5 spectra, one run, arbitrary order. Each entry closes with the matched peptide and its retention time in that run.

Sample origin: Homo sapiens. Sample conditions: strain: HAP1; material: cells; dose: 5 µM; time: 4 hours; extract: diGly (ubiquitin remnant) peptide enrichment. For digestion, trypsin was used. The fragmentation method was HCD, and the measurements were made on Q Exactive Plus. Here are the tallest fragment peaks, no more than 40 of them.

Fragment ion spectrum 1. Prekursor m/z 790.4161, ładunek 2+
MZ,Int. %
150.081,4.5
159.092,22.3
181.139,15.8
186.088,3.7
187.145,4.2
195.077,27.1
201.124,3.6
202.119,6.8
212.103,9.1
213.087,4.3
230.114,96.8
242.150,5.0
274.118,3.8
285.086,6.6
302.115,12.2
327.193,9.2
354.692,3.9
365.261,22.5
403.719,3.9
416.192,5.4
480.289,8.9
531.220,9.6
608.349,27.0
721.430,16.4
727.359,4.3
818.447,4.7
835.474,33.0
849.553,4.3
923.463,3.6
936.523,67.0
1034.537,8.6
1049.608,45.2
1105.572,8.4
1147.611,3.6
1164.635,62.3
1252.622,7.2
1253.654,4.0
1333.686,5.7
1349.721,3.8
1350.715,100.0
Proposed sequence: TQWDLTNIQDAIR[+6.0201] [firm]
Peak annotations:
y1: 181.14
y3: 365.26
y4: 480.29
y5: 608.35
y6: 721.43
y7: 835.47
y8: 936.52
y9: 1049.61
y10: 1164.64
y11: 1350.72
b2: 230.11
b3: 416.19
b4: 531.22
y7-NH3: 818.45
y10-NH3: 1147.61
y11-NH3: 1333.69
b2-H2O: 212.10
b2-NH3: 213.09
a2: 202.12
IQ internal: 242.15
WD-CO internal: 274.12
WD internal: 302.12
Imm-W: 159.09
Elution time: 67.4 minutes

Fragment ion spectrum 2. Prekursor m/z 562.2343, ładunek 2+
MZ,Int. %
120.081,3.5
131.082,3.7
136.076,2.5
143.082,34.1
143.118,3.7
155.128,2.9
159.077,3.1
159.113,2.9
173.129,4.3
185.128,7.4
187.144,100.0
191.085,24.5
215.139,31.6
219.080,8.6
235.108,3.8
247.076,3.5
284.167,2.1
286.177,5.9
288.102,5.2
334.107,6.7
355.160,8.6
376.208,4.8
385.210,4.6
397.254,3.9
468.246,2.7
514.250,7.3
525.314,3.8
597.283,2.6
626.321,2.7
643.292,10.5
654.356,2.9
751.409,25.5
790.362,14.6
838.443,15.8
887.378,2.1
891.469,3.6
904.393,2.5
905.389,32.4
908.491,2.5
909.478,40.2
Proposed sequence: SMDFEEAER[+10.0083] [firm]
Peak annotations:
y1: 185.13
y3: 385.21
y4: 514.25
y5: 643.29
y6: 790.36
y7: 905.39
b2: 219.08
b3: 334.11
y7-H2O: 887.38
a2: 191.09
Imm-F: 120.08
Elution time: 36.0 minutes

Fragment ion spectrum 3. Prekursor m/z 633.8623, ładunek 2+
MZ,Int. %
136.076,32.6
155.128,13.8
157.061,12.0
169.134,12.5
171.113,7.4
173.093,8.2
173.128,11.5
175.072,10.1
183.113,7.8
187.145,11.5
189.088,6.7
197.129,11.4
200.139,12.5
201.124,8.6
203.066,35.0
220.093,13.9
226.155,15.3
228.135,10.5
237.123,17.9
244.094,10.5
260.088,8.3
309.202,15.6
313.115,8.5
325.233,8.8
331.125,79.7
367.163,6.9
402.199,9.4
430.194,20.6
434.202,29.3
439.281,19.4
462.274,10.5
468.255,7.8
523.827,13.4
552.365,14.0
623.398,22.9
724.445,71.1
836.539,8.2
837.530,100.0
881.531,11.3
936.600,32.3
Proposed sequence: SDQVITAINGIK[+8.0142] [firm]
Peak annotations:
y1: 155.13
y3: 325.23
y4: 439.28
y5: 552.37
y6: 623.40
y7: 724.45
y8: 837.53
y9: 936.60
b2: 203.07
b3: 331.13
b4: 430.19
y10-H2O^2: 523.83
b3-H2O: 313.12
a2: 175.07
a4: 402.20
GI internal: 171.11
TA internal: 173.09
QV-CO internal: 200.14
QV internal: 228.14
DQ internal: 244.09
Elution time: 51.0 minutes

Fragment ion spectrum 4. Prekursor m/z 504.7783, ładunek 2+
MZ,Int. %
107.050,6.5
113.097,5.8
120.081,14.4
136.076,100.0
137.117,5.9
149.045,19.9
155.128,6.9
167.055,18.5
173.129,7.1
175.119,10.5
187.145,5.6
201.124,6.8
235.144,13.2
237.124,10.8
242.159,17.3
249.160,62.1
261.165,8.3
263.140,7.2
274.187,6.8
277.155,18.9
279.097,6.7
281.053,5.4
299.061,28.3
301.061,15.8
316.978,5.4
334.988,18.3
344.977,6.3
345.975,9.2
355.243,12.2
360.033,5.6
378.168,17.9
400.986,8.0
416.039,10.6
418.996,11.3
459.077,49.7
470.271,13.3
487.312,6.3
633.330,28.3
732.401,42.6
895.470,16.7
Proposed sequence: LYVYDLSK[+8.0142] [firm]
Peak annotations:
y1: 155.13
y2: 242.16
y3: 355.24
y4: 470.27
y5: 633.33
y6: 732.40
y7: 895.47
b2: 277.16
y1-H2O: 137.12
a2: 249.16
LS-CO internal: 173.13
LS internal: 201.12
YV-CO internal: 235.14
YV internal: 263.14
YD internal: 279.10
VYD internal: 378.17
Imm-Y: 136.08
Elution time: 48.3 minutes

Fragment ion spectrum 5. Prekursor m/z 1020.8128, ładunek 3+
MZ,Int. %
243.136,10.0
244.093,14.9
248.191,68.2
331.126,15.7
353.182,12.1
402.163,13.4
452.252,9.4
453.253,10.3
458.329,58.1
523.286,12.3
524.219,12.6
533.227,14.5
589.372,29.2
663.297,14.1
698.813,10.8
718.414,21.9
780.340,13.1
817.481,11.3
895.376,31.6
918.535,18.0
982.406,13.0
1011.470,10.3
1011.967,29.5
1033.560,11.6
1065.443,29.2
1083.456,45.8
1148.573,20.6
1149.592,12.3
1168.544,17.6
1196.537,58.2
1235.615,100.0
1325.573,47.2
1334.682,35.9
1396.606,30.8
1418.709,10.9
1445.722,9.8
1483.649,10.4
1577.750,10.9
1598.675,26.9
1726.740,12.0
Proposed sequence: TR[+6.0201]EEEEDSTIEASDQVSDDTVEMPLPK[+4.0251] [firm]
Peak annotations:
y2: 248.19
y4: 458.33
y5: 589.37
y6: 718.41
y7: 817.48
y8: 918.54
y9: 1033.56
y10: 1148.57
y11: 1235.62
y12: 1334.68
y14: 1577.75
b6: 780.34
b7: 895.38
b8: 982.41
b9: 1083.46
b10: 1196.54
b11: 1325.57
b11^2: 663.30
b12: 1396.61
b12^2: 698.81
b13: 1483.65
b14: 1598.68
b15: 1726.74
y13-NH3: 1445.72
b9-H2O: 1065.44
b9-H2O^2: 533.23
a10: 1168.54
IE internal: 243.14
DQ internal: 244.09
SDQ internal: 331.13
ASDQ internal: 402.16
Elution time: 54.3 minutes